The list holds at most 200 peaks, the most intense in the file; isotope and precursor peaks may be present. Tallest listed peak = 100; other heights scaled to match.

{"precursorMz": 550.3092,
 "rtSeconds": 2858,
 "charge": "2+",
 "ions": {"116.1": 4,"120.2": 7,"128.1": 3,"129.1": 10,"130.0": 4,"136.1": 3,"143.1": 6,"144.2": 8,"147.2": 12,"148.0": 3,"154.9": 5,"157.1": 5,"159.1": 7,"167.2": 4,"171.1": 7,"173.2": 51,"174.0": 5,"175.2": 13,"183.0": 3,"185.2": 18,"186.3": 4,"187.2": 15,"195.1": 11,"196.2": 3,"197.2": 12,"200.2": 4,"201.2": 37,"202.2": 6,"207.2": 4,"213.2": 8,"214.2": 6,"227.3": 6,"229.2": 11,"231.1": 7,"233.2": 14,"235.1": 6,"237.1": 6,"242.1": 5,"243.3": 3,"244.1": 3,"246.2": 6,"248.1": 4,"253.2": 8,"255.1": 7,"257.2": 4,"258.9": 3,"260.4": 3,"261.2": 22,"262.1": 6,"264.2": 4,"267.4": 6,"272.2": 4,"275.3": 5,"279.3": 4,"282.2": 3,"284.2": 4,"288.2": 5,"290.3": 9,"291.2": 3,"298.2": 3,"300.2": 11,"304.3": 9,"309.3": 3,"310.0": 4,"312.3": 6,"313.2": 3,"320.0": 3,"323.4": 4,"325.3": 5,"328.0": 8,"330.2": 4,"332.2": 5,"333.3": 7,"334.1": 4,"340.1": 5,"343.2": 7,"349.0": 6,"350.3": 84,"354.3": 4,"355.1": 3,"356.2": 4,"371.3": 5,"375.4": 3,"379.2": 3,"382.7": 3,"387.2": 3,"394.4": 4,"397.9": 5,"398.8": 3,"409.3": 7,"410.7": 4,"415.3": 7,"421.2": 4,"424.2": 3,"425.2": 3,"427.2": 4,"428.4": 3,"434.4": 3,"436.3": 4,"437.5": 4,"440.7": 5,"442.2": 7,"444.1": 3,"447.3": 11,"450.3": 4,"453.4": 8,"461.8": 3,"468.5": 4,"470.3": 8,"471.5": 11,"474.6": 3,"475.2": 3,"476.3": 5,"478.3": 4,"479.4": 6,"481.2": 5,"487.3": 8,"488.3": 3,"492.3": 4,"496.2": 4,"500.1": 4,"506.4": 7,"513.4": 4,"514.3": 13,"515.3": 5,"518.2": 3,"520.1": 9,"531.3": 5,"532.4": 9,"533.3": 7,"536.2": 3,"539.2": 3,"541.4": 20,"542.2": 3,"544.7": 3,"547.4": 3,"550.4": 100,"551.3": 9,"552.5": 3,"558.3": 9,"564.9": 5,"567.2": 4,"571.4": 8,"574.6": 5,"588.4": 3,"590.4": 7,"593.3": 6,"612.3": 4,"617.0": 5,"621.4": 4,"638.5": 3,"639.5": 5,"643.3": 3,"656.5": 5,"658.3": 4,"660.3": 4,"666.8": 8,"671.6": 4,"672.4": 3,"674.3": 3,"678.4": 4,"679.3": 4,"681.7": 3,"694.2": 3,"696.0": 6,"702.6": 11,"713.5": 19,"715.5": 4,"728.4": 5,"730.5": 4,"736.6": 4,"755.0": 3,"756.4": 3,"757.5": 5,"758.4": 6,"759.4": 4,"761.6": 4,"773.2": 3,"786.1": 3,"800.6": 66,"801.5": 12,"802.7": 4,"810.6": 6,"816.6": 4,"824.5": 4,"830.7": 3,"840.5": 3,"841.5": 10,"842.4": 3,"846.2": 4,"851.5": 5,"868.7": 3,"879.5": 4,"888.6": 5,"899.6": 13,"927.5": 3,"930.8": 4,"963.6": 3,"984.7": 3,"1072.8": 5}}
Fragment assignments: [(175.2, "y1 +R"), (470.3, "y4 +PVV"), (713.5, "y7 +GDA"), (800.6, "y8 +S"), (899.6, "y9 +V"), (201.2, "b2 +SL"), (300.2, "b3 +V"), (453.4, "y4-NH3"), (638.5, "y6-H2O"), (173.2, "a2"), (801.5, "y8 13C")]
Assignment: SLVSGDAPVVR 99%
Chemical formula: C47H82N14O16
Theoretical neutral mass: 1098.6033 Da
Precursor error: +0.5 ppm
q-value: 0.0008
From protein: Magnesium protoporphyrin chelatase, putative (DR_2594, Q9RRA0)
Location: 336-346
Neutral mass: 1098.604 Da

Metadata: The proteins underwent trypsin digestion. Fragmented by HCD. Low-resolution MS/MS; allow 0.5 m/z on fragment masses.